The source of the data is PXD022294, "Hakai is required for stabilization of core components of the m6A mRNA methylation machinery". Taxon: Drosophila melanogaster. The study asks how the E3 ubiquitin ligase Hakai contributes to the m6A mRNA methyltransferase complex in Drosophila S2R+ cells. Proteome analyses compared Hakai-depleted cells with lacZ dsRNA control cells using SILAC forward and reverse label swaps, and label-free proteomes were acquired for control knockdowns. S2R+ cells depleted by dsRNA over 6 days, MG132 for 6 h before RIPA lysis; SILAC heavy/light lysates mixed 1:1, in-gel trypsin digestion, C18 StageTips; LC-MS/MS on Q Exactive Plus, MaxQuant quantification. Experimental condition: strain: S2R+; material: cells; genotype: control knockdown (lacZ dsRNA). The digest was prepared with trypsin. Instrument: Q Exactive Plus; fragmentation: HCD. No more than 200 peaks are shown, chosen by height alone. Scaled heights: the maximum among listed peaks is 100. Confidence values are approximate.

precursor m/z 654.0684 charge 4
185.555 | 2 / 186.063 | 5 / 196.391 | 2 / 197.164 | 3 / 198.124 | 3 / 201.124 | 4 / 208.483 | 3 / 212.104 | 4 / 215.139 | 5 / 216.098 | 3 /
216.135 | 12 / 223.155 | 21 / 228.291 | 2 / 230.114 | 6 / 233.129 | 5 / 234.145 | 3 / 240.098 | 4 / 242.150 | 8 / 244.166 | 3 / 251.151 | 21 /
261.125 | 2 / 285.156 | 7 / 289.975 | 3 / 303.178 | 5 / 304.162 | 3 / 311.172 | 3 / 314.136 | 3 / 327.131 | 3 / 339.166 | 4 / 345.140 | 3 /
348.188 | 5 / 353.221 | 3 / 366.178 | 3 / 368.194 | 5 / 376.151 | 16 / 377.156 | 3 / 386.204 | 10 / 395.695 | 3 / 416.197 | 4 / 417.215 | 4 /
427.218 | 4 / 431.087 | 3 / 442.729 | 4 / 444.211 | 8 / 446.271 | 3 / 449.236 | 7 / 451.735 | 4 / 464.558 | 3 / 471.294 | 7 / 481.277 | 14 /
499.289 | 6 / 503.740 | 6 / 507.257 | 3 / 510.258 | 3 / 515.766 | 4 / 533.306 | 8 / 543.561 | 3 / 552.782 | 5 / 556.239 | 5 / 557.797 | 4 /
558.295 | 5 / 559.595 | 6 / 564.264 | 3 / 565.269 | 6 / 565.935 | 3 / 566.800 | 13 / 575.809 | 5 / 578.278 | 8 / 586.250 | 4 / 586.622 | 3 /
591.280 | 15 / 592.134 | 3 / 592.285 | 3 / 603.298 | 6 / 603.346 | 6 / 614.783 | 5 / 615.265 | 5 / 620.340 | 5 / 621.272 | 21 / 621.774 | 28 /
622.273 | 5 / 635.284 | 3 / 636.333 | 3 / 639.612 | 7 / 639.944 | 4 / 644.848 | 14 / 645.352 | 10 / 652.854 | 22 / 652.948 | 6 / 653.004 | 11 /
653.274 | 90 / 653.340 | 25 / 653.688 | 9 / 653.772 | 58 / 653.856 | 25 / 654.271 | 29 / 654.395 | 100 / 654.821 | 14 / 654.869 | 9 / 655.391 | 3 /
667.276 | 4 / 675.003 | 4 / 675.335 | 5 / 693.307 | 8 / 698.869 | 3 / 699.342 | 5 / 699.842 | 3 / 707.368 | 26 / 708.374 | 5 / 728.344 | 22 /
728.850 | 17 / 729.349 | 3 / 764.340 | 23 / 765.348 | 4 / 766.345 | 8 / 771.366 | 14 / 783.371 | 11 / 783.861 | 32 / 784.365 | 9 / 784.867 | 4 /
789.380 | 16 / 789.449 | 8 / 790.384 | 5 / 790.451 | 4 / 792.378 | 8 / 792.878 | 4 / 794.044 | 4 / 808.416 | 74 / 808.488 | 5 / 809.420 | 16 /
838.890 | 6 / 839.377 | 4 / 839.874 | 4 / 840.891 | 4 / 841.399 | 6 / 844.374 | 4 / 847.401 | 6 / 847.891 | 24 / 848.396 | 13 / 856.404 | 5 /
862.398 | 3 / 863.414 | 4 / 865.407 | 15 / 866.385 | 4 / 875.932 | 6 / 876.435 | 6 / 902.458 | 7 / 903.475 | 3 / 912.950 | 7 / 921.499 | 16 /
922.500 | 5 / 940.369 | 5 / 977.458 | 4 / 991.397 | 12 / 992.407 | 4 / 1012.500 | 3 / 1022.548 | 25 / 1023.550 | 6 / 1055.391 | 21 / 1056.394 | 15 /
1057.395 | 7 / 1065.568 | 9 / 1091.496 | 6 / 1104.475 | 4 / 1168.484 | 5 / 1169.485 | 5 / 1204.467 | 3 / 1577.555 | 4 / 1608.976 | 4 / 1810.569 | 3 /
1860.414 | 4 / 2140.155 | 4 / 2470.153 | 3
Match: SKPYDPTLQQGGLHNNVADETNSK, very strong
Mods: none
Calculated monoisotopic mass: 2612.2467 Da
Backbone bonds with an ion: 16 of 23
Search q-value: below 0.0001
Measured neutral mass: 2612.244 Da
Order not shown by the fragments: S1-K2, P3-D5, P6-T7, G11-L13, S23-K24
Peak assignments: 783.861 is y15-NH3²⁺, 847.891 is y16-NH3²⁺, 764.340 is y7, 728.344 is y14²⁺, 728.850 is y14²⁺ 13C, 376.151 is int. PYD, 789.380 is b7, 591.280 is b5, 771.366 is b7-H2O, 848.396 is y16-NH3²⁺ 13C, 216.135 is b2, 783.371 is y15-H2O²⁺, 784.365 is y15-NH3²⁺ 13C, 693.307 is y6, 792.378 is y15²⁺, 578.278 is y5, 912.950 is y17²⁺, 902.458 is b8, 449.236 is y4, 230.114 is b4-NH3²⁺, 876.435 is b16²⁺ 13C, 875.932 is b16²⁺, 1091.496 is y10, 847.401 is y16-H2O²⁺, 790.384 is b7 13C, 856.404 is y16²⁺, 614.783 is y11²⁺, 675.335 is y19³⁺ 13C, 348.188 is y3, 515.766 is b9²⁺, 792.878 is y15²⁺ 13C, 442.729 is b8-H2O²⁺, 451.735 is b8²⁺, 977.458 is y9, 784.867 is y15-NH3²⁺ 13C2, 675.003 is y19³⁺, 765.348 is y7 13C, 863.414 is y8, 794.044 is b22³⁺, 427.218 is int. DPTL, 1012.500 is b9-H2O, 345.140 is int. ETN, 198.124 is b2-H2O, 729.349 is y14²⁺ 13C2, 592.285 is b5 13C, 314.136 is int. DPT, 507.257 is b9-NH3²⁺, 234.145 is y2, 377.156 is int. PYD 13C, 327.131 is int. ETN-H2O
Likely also present: GVQTLTSSSSLAR [z=2] - 285.156 is b3, 386.204 is b4, 446.271 is y4, 499.289 is b5, 533.306 is y5, 620.340 is y6, 707.368 is y7, 808.416 is y8, 921.499 is y9, 1022.548 is y10